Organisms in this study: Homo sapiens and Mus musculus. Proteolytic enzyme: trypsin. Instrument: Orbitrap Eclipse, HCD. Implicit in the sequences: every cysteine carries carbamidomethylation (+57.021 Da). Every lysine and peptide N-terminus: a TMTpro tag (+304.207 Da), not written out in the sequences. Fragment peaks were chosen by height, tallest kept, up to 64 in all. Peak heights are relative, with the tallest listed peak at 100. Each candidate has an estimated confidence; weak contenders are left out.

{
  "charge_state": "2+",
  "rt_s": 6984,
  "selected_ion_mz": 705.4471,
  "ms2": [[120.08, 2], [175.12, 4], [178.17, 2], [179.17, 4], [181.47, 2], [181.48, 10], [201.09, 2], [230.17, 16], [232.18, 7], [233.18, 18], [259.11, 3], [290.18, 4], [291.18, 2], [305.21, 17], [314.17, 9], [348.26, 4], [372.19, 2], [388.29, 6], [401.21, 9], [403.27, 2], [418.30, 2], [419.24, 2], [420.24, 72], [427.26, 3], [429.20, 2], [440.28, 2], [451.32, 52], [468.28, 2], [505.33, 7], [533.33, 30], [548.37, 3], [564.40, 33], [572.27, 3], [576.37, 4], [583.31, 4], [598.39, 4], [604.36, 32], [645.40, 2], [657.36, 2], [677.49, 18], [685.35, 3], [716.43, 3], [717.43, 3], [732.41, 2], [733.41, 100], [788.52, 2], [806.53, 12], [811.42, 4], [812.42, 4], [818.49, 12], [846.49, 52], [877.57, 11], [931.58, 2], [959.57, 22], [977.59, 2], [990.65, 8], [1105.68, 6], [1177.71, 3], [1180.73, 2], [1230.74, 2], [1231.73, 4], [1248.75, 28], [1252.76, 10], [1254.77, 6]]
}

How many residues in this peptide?
Its length is 7 residues.

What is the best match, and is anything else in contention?
1) DIAEIIK (0.99)

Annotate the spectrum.
mz,ion
201.09,internal AE
305.21,cleaved tag
314.17,internal IAE
420.24,b_1
427.26,internal IAEI
451.32,y_1
505.33,a_2
533.33,b_2
564.40,y_2
576.37,a_3
604.36,b_3
677.49,y_3
733.41,b_4
788.52,y_4-H2O
806.53,y_4
818.49,a_5
846.49,b_5
877.57,y_5
931.58,a_6
959.57,b_6
990.65,y_6

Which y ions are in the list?
y1, y2, y3, y4, y5 and y6.